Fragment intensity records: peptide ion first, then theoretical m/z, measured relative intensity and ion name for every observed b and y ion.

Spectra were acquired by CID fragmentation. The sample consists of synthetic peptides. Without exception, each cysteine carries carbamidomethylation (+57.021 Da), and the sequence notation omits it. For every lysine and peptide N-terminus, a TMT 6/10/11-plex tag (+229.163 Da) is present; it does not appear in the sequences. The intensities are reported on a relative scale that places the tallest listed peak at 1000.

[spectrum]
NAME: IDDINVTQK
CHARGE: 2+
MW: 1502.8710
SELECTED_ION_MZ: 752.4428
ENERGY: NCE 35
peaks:
343.254=100 b(1)
376.276=160 y(1)
458.281=400 b(2)
504.334=120 y(2)
573.308=1000 b(3)
605.382=320 y(3)
686.392=140 b(4)
704.450=120 y(4)
800.435=180 b(5)
818.493=250 y(5)
899.504=190 b(6)
931.577=760 y(6)
1000.551=70 b(7)
1046.604=350 y(7)
1128.610=80 b(8)
1161.631=210 y(8)

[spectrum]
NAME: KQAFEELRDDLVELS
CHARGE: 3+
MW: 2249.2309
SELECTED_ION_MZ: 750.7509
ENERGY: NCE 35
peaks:
358.247=19 b(2)++
393.766=37 b(3)++
467.300=37 b(4)++
531.821=93 b(5)++
596.342=167 b(6)++
652.884=19 b(7)++
730.935=19 b(8)++
732.864=19 y(12)++
788.448=74 b(9)++
845.962=167 b(10)++
902.504=185 b(11)++
952.038=407 b(12)++
1016.559=1000 b(13)++
1059.568=37 y(9)
1073.101=37 b(14)++

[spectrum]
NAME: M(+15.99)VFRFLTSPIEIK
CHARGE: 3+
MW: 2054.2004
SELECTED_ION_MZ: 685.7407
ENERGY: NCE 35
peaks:
489.360=1000 y(2)
618.402=500 y(3)
783.931=1000 b(11)++
828.539=1000 y(5)
840.008=500 y(12)++

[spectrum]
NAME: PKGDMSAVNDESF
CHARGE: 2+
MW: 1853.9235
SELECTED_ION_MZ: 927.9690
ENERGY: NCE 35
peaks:
537.805=100 b(6)++
573.323=220 b(7)++
611.231=10 y(5)
622.857=230 b(8)++
679.879=250 b(9)++
684.481=40 b(2)
710.299=10 y(6)
737.392=1000 b(10)++
741.502=10 b(3)
781.336=10 y(7)
801.914=470 b(11)++
845.430=410 b(12)++
856.529=320 b(4)
868.368=20 y(8)
987.570=60 b(5)
999.409=40 y(9)
1074.602=50 b(6)
1145.639=100 b(7)
1244.707=150 b(8)
1358.750=20 b(9)
1473.777=10 b(10)

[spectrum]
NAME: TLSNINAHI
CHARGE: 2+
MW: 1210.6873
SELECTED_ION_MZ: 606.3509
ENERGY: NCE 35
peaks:
269.161=180 y(2)
340.198=20 y(3)
444.302=20 b(2)
454.241=20 y(4)
531.334=30 b(3)
540.804=1000 b(8)++
567.325=10 y(5)
645.377=40 b(4)
758.461=60 b(5)
768.400=10 y(7)
872.504=100 b(6)
881.484=10 y(8)
943.541=630 b(7)